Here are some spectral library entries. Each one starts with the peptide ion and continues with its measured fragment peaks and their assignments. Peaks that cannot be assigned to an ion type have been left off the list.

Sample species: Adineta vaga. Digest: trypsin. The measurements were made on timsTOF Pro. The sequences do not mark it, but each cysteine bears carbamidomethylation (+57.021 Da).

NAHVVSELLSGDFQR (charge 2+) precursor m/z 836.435
305.134 ... 9 b3-18
323.148 ... 42 b3
394.222 ... 9 a4
422.217 ... 68 b4
450.249 ... 10 y3
521.285 ... 47 b5
591.289 ... 10 b6-17
608.318 ... 29 b6
622.301 ... 20 y5
709.327 ... 32 y6
737.357 ... 12 b7
822.413 ... 25 y7
827.918 ... 47 precursor-17^2
850.443 ... 11 b8
935.493 ... 30 y8
963.526 ... 8 b9
1064.539 ... 19 y9
1151.568 ... 52 y10
1250.637 ... 67 y11
1349.706 ... 19 y12
1468.754 ... 13 y13-18
1486.770 ... 100 y13
Confidence: 90%

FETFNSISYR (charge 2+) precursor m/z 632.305
249.123 ... 8 a2
277.121 ... 15 b2
360.157 ... 10 b3-18
378.167 ... 14 b3
425.215 ... 24 y3
507.223 ... 5 b4-18
538.299 ... 15 y4
623.299 ... 5 precursor-18^2
722.346 ... 5 y6-17
739.372 ... 65 y6
886.444 ... 44 y7
970.460 ... 7 y8-17
987.491 ... 100 y8
1098.530 ... 4 y9-18
1116.535 ... 16 y9
Confidence: 99%

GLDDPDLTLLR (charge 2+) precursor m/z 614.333
286.140 ... 4 b3
288.203 ... 1 y2
326.170 ... 1 PDL internal
328.113 ... 2 DDP internal
344.146 ... 1 LDD internal
401.167 ... 5 b4
401.288 ... 2 y3
502.335 ... 12 y4
595.238 ... 2 b6-18
653.388 ... 1 PDLTLL internal
712.435 ... 1 y6-18
726.330 ... 2 b7
730.447 ... 19 y6
827.500 ... 100 y7
925.502 ... 1 y8-17
942.526 ... 18 y8
1039.539 ... 4 y9-18
1057.554 ... 29 y9
Confidence: 99%